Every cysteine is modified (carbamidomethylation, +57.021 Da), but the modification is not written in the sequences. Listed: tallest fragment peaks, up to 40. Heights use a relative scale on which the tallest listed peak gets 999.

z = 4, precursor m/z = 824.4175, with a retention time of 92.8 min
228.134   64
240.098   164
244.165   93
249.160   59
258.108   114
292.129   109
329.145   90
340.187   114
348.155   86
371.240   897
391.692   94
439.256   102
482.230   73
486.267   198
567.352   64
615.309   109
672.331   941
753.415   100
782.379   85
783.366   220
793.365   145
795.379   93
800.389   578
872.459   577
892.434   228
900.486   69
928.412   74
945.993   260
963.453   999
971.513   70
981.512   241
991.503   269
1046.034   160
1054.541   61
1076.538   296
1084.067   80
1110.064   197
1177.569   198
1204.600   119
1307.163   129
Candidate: VPHQAMEVVGEKPLEVFAEQLYQGEDPVR - confident
Modifications: none; Elemental formula: C147H228N38O46S; Intensity explained: 90%; Protein: arsenite-transporting ATPase (MXAN_4294, Q1D4F4); Residues: 276-304; Species: Myxococcus xanthus; Neutral mass: 3293.641 Da; Order not fixed by the main ion series: V1-E7, G10-E11, K12-V16, P27-R29
Fragment annotation:
228.134   64 "n/a"
240.098   164 "internal EQ-H2O"
244.165   93 "n/a"
249.160   59 "n/a"
258.108   114 "internal EQ"
292.129   109 "internal YQ"
329.145   90 "internal AEQ"
340.187   114 "internal PLE"
348.155   86 "internal FAE"
371.240   897 "y3"
391.692   94 "y7-H2O 2+"
439.256   102 "internal PLEV"
482.230   73 "y8 2+"
486.267   198 "y4"
567.352   64 "n/a"
615.309   109 "y5"
672.331   941 "y6"
753.415   100 "n/a"
782.379   85 "y7-H2O"
783.366   220 "y7-NH3"
793.365   145 "b7"
795.379   93 "n/a"
800.389   578 "y7"
872.459   577 "b16 2+"
892.434   228 "b8"
900.486   69 "n/a"
928.412   74 "n/a"
945.993   260 "b17 2+"
963.453   999 "y8"
971.513   70 "n/a"
981.512   241 "b18 2+"
991.503   269 "b9"
1046.034   160 "b19 2+"
1054.541   61 "n/a"
1076.538   296 "y9"
1084.067   80 "n/a"
1110.064   197 "b20 2+"
1177.569   198 "b11"
1204.600   119 "y10"
1307.163   129 "y23-H2O 2+"

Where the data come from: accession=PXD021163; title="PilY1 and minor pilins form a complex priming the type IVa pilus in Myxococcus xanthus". Taxonomy: Myxococcus xanthus DK 1622. Sample details: strain: DK1622 derivative. The peptides come from proteins digested with trypsin. Recorded on Q Exactive.